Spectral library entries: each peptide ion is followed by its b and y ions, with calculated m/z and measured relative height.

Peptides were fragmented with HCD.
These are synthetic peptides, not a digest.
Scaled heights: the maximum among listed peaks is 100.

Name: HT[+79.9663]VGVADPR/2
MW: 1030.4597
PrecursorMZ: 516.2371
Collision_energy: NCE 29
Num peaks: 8
175.12 5 y1
272.17 100 y2
319.08 5 b2
418.15 2 b3
574.24 2 b5
614.33 2 y6
713.39 2 y7
760.30 19 b7

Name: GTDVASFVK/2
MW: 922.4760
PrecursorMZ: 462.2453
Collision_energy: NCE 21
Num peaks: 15
147.11 12 y1
159.08 52 b2
246.18 4 y2
274.10 31 b3
373.17 17 b4
383.21 5 y7^2
393.25 5 y3
433.73 8 y8^2
444.21 6 b5
480.28 27 y4
531.24 1 b6
551.32 100 y5
650.39 34 y6
765.41 97 y7
777.38 2 b8

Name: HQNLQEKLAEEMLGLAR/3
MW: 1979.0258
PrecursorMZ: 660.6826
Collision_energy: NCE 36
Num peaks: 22
175.12 28 y1
266.12 27 b2
359.24 2 y3
380.17 12 b3
416.26 31 y4
493.25 25 b4
495.26 2 y9^2
496.27 13 b8^2
529.35 24 y5
531.79 3 b9^2
621.31 25 b5
660.39 51 y6
744.40 2 y13^2
750.35 34 b6
789.43 40 y7
857.96 3 y15^2
878.45 9 b7
918.47 49 y8
989.51 100 y9
1102.59 48 y10
1230.69 4 y11
1359.73 4 y12

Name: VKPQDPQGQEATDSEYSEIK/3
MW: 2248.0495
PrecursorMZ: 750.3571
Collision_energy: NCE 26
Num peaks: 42
147.11 12 y1
228.17 68 b2
260.20 14 y2
389.24 4 y3
397.21 2 b7^2
425.72 4 b8^2
453.28 6 b4
476.27 19 y4
489.75 16 b9^2
536.25 5 y9^2
554.28 37 b10^2
568.31 32 b5
571.76 4 y10^2
589.79 31 b11^2
636.29 4 y11^2
639.33 31 y5
640.32 22 b12^2
697.83 15 b13^2
700.31 3 y12^2
728.83 2 y13^2
741.35 6 b14^2
768.38 20 y6
792.85 2 y14^2
793.42 28 b7
805.87 4 b15^2
841.38 30 y15^2
850.44 16 b8
855.41 51 y7
898.89 9 y16^2
970.44 78 y8
978.50 18 b9
995.44 3 b18^2
1011.45 82 y18^2
1071.48 100 y9
1075.50 4 y19^2
1107.54 14 b10
1142.52 66 y10
1178.58 12 b11
1271.56 31 y11
1399.62 2 y12
1456.64 6 y13
1681.76 2 y15

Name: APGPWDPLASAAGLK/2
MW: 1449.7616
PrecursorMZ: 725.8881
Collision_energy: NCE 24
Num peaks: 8
169.10 12 b2
613.33 38 y12^2
624.28 50 b6
641.84 62 y13^2
690.37 100 y14^2
827.50 88 y9
942.53 25 y10
1282.68 25 y13

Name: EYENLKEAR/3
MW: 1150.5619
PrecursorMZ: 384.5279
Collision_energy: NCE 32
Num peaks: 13
175.12 20 y1
246.16 73 y2
252.15 13 y4^2
293.11 6 b2
308.69 22 y5^2
365.71 28 y6^2
375.20 100 y3
430.24 30 y7^2
503.29 83 y4
511.77 6 y8^2
616.38 30 y5
730.42 11 y6
859.46 2 y7

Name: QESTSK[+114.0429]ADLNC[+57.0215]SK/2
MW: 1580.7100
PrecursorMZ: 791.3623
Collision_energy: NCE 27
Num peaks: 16
234.14 18 y2
258.11 18 b2
345.14 11 b3
394.18 22 y3
508.22 38 y4
568.77 26 y9^2
619.30 11 y10^2
621.30 48 y5
662.81 34 y11^2
736.33 62 y6
775.36 16 b6
807.37 100 y7
1049.50 28 y8
1136.54 43 y9
1237.58 12 y10
1324.62 48 y11

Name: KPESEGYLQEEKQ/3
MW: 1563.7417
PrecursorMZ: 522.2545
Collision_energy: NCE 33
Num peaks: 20
147.08 35 y1
226.15 7 b2
275.17 30 y2
286.14 2 b5^2
331.16 8 y5^2
355.20 4 b3
387.70 7 y6^2
396.18 3 b7^2
404.21 19 y3
442.23 3 b4
452.72 1 b8^2
533.26 30 y4
571.27 7 b5
628.29 56 b6
661.32 29 y5
709.84 2 b12^2
774.40 9 y6
791.36 100 b7
904.44 17 b8
1032.50 1 b9

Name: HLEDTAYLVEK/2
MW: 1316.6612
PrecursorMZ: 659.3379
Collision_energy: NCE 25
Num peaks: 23
147.11 18 y1
251.15 100 b2
276.16 31 y2
375.22 19 y3
380.19 9 b3
415.69 6 b7^2
472.23 13 b8^2
488.31 9 y4
495.22 12 b4
521.76 5 b9^2
590.81 2 y10^2
596.27 3 b5
651.37 6 y5
667.30 12 b6
722.41 4 y6
823.46 13 y7
830.37 26 b7
938.48 17 y8
943.45 31 b8
1042.52 26 b9
1067.53 92 y9
1171.56 14 b10
1180.61 38 y10